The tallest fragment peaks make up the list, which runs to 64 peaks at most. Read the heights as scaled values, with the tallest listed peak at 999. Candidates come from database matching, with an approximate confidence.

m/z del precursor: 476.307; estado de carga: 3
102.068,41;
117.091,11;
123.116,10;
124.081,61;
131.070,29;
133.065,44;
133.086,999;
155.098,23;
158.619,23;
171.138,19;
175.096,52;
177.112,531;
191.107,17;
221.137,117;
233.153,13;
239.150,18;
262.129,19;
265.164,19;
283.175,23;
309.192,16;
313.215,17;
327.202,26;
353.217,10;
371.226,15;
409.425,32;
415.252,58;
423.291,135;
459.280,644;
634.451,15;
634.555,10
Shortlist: not identified

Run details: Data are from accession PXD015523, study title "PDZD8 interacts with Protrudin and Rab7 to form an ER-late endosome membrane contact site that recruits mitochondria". The sample derives from Homo sapiens. The sample: strain: HCT116; material: cells; treatment: DSP crosslinking; extract: immunoprecipitation, on-bead tryptic digest. Digestion protease: trypsin. What were the spectra measured on? Q Exactive Plus. Fragments with a clear isotope pattern were recalculated as singly charged ions.